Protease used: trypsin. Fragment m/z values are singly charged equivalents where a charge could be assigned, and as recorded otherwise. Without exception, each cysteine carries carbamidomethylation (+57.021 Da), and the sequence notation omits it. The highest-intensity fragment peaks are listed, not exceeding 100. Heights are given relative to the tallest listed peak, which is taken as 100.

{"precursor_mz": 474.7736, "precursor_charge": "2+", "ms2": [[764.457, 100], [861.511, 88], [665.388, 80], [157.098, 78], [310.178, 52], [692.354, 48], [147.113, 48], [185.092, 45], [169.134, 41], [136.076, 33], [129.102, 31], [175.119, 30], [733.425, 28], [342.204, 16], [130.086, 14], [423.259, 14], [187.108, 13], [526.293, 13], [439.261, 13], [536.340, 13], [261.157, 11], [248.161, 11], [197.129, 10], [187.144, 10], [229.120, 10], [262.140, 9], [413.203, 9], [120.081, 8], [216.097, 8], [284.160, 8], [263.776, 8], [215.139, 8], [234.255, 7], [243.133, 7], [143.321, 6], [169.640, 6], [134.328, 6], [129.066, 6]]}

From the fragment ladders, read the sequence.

The 2+ precursor at m/z 474.7736 corresponds to a neutral mass of 947.533 Da.

The y series goes from the C-terminus, and its starting value is water plus a proton (19.018):
y1 147.113: +128.095 = K
y2 310.178: +163.065 = Y
y3 423.259: +113.081 = L/I
y4 536.340: +113.081 = L/I
y5 665.388: +129.048 = E
y6 764.457: +99.069 = V
y7 861.511: +97.054 = P
The whole peptide (MH+) lies 87.03 above the last y ion, matching S

b series | from N-terminus | start H+ (1.007):
b2 185.092: +184.085 = a mass that would fit P + S
b3 284.160: +99.068 = V
b4 413.203: +129.043 = E
b5 526.293: +113.090 = L/I
Taking water and the last b ion from MH+ leaves 404.24 = a gap, not read here

Matched peptide: SPVEIIYK. Calculated mass: 947.533 Da. Telling L from I takes more than these masses.

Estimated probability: 99%
Marked peaks: 147.113 (y1) | 310.178 (y2) | 423.259 (y3) | 536.340 (y4) | 665.388 (y5) | 764.457 (y6) | 861.511 (y7) | 185.092 (b2) | 284.160 (b3) | 413.203 (b4) | 526.293 (b5) | 129.102 (y1-H2O) | 130.086 (y1-NH3) | 157.098 (a2) | 169.134 (internal PV-CO) | 197.129 (internal PV) | 215.139 (internal EI-CO) | 229.120 (internal VE) | 243.133 (internal EI) | 342.204 (internal VEI) | 136.076 (Imm-Y)